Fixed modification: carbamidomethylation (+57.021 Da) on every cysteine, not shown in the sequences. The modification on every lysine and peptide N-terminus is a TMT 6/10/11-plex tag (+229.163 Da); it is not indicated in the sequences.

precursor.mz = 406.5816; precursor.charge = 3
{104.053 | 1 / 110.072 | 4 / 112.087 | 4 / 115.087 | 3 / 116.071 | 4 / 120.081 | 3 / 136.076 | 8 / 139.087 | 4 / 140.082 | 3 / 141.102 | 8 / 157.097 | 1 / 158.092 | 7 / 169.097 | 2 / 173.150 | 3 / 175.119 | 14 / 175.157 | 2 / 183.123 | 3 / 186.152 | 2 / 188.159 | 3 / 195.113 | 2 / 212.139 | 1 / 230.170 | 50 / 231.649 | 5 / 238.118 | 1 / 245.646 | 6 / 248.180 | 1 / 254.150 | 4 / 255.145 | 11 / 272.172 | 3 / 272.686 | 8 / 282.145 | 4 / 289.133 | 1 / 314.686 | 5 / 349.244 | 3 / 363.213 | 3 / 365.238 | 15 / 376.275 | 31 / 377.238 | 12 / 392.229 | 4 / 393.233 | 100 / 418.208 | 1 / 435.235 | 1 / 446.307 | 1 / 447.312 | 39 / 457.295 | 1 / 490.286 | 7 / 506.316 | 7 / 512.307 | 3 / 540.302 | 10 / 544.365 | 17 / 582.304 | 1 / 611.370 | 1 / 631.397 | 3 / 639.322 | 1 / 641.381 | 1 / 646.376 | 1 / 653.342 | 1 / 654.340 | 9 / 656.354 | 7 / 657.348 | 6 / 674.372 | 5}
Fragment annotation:
376.275: y1 +K
447.312: y2 +A
544.365: y3 +P
272.686: y3(2+)
631.397: y4 +S
393.233: b1 +Y
490.286: b2 +P
674.372: b4 +PS
656.354: b4-H2O
365.238: a1
646.376: a4
141.102: int PA-CO
169.097: int PA
195.113: int PP
282.145: int PPS
136.076: Y immonium
230.170: tag ion
Putative IDs:
- YPPSPAK - 98%
Molecular formula: C52[13C]8H94N10[15N]2O14
Calculated mass: 1216.7222 Da
Intensity explained: 65%
Bond coverage: 6 of 6
Protein match: Aldehyde dehydrogenase, dimeric NADP-preferring (ALDH3A1, P30838)
Location: 443-449
Organism: Homo sapiens
Measured neutral mass: 1216.723 Da
Residues the ladder does not order: none

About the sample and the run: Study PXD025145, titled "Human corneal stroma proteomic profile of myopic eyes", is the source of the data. The material is from Homo sapiens. Cross-sectional case-control study comparing the corneal stroma proteome of eyes with low versus high myopia, using lenticules removed during small incision lenticule extraction surgery. Nine eyes per group were pooled into three mixtures per group, labelled with TMT and analysed together in one multiplex split into fractions; key proteins were validated by PRM. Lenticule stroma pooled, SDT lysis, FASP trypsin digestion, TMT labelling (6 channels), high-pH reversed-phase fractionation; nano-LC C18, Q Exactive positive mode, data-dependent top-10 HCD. Sample conditions: run type: fraction series; material: corneal stroma tissue (surgical lenticule); clinical group: myopia; tmt channels: low myopia (3 pools) and high myopia (3 pools); fraction: fraction 11. Enzyme used for proteolysis: trypsin. Fragmentation was carried out by HCD, with Q Exactive as the instrument.